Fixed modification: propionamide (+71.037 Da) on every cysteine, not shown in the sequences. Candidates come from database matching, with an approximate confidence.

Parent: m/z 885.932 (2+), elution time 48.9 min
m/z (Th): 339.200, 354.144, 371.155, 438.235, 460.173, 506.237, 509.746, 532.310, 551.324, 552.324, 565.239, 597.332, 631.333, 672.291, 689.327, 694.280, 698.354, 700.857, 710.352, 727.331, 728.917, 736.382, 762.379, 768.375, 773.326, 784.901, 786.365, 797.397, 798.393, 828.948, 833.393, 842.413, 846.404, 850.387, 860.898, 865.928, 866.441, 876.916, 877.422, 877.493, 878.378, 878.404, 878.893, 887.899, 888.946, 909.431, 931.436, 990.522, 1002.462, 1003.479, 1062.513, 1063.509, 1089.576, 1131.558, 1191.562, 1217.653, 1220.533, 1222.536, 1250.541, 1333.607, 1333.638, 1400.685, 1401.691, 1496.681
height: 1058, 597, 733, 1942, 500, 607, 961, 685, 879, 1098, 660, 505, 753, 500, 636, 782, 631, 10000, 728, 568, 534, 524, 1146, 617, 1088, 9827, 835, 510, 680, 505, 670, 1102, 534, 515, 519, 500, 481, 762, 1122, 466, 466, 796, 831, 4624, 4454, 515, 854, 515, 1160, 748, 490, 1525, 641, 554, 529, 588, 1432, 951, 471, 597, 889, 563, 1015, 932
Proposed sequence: SDPAPLQHQMDIYQK
Assignment confidence: 0.99
Mods: none
Monoisotopic mass: 1769.8407 Da
Intensity explained: 46%
Cleavages seen: 10 of 14
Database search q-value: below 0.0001
Precursor neutral mass: 1769.849 Da
Cleavage: one end was not made by the enzyme
Ion assignments: 438.24 (y3) | 551.32 (y4) | 797.40 (y6) | 1062.51 (y8) | 1400.69 (y11) | 700.86 (y11^2) | 736.38 (y12^2) | 784.90 (y13^2) | 842.41 (y14^2) | 371.16 (b4) | 846.40 (b8) | 1220.53 (b11) | 1333.61 (b12) | 1496.68 (b13) | 833.39 (y14-18^2) | 876.92 (parent-18^2) | 877.42 (parent-17^2) | 339.20 (int PLQ)

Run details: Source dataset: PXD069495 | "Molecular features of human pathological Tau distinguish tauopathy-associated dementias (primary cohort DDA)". The biological source of the sample is Homo sapiens. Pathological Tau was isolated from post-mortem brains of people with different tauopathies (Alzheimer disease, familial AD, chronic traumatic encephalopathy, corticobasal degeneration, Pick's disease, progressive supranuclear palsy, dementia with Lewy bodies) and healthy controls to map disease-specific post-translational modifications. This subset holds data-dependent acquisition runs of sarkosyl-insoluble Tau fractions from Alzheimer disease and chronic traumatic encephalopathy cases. Sample details: material: cerebral cortex; clinical group: Alzheimer disease; extract: sarkosyl-insoluble fraction. Digested with trypsin. MS used: timsTOF Pro.